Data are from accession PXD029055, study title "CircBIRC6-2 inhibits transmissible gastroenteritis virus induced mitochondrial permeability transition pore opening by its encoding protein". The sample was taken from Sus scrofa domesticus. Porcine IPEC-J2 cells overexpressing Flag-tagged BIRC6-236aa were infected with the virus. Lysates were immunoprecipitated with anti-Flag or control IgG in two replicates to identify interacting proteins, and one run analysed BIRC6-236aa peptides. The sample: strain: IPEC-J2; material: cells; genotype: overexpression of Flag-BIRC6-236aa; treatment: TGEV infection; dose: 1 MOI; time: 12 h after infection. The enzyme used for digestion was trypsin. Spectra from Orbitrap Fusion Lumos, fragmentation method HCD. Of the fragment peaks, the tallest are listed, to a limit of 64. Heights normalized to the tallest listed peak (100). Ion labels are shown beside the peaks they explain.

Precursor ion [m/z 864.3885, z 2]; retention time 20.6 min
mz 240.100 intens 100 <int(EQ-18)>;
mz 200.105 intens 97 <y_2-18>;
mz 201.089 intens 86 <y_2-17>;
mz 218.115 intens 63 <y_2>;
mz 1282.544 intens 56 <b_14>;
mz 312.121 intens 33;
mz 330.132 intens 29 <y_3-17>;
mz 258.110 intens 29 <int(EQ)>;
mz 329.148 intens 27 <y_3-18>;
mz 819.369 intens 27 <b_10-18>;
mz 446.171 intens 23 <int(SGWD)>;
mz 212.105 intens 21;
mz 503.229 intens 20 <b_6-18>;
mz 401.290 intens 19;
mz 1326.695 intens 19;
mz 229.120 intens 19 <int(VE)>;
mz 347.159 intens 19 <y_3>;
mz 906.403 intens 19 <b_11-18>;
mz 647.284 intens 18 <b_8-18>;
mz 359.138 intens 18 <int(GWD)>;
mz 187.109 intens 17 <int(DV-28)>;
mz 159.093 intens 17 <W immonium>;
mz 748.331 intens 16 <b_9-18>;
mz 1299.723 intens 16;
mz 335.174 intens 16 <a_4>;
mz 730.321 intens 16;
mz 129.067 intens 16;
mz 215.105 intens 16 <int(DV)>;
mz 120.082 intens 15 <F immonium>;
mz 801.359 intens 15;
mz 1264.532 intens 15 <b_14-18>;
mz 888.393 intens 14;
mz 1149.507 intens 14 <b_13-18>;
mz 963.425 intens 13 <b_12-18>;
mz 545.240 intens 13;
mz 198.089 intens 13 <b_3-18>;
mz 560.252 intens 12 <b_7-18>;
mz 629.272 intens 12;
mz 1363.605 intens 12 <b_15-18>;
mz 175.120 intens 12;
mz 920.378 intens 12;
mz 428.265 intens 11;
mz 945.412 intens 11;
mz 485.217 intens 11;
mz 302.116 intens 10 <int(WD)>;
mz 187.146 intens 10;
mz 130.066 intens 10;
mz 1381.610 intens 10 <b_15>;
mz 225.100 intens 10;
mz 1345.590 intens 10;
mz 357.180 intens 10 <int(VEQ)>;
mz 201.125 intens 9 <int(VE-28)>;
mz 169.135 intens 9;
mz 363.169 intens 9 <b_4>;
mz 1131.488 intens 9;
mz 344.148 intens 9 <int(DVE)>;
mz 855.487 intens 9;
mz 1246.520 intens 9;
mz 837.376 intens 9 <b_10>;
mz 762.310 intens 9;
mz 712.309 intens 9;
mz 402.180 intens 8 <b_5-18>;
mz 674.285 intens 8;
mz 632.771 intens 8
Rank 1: GTGFGTGSTASGWDVEQA
Match confidence: strong
Modifications: none
Precursor mass error: +11.0 ppm
Intensity explained: 71%
Cleavages seen: 5 of 17
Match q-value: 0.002
Neutral mass: 1726.762 Da
Order not shown by the fragments: G1-F4, G5-A10, S11-D14, Q17-A18